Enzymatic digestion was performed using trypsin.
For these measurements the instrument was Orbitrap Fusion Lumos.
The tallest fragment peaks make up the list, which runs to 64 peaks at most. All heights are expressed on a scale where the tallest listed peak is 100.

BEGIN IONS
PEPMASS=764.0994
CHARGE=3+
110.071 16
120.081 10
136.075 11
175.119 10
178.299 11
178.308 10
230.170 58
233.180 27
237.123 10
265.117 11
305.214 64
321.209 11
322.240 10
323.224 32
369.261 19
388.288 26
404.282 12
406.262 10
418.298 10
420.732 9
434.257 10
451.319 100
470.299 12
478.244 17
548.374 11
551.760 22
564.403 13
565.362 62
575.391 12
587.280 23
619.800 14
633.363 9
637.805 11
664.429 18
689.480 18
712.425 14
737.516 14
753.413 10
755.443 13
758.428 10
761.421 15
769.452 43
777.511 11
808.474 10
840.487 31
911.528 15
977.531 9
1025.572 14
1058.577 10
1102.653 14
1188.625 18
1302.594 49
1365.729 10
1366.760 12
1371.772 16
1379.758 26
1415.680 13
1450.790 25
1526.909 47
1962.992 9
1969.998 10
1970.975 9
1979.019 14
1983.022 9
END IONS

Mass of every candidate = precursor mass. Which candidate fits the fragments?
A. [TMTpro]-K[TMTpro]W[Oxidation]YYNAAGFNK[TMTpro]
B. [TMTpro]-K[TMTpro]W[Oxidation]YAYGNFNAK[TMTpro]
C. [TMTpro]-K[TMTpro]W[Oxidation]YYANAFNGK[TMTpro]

Choice A, [TMTpro]-K[TMTpro]W[Oxidation]YYNAAGFNK[TMTpro].

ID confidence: very likely
Fragment annotation:
- y1, 451.32
- y2, 565.36
- y3, 712.43
- y4, 769.45
- y5, 840.49
- y6, 911.53
- y7, 1025.57
- y8, 1188.63
- b1, 737.52
- b1++, 369.26
- b2++, 470.30
- b3, 1102.65
- b4++, 633.36
- b5, 1379.76
- b6, 1450.79
- b7++, 761.42
- p-NH3+++, 758.43
- F immonium, 120.08
- Y immonium, 136.08
- intact tag, 305.21